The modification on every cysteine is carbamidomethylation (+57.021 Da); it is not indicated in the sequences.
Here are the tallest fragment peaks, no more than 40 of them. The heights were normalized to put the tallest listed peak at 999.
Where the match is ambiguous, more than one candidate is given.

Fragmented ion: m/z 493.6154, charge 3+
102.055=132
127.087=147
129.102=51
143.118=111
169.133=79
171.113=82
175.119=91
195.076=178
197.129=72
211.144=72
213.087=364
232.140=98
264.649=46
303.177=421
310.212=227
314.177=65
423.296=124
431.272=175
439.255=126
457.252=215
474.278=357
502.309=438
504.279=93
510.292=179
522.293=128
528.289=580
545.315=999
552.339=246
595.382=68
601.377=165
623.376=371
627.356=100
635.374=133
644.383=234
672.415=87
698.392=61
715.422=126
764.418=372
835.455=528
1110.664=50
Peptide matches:
#1 LPQVQAPTVELAGR (99%)
Modifications: none
Precursor mass error: -0.6 ppm
Cleavages seen: 7 of 13
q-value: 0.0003
Organism: Pseudomonas aeruginosa
Observed mass: 1477.824 Da
Fragment assignments:
| m/z | ion |
|---|---|
| 102.055 | imm E |
| 175.119 | y1 |
| 211.144 | b2 |
| 232.140 | y2 |
| 303.177 | y3 |
| 314.177 | y6-17(2+) |
| 457.252 | y9(2+) |
| 545.315 | y5 |
| 627.356 | y6-17 |
| 644.383 | y6 |
| 835.455 | b8 |

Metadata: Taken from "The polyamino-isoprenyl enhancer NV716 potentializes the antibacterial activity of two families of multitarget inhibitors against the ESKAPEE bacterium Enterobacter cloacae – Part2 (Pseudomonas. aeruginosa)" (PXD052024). Source species: Pseudomonas aeruginosa BWHPSA046. Sample conditions: strain: PAO1; material: total cell lysate; extract: streptavidin enrichment of desthiobiotin-clicked proteins. Proteins were digested with trypsin. Instrument | Q Exactive Plus. Multiply charged fragments may be listed at their singly charged m/z, since the data were charge-deconvoluted.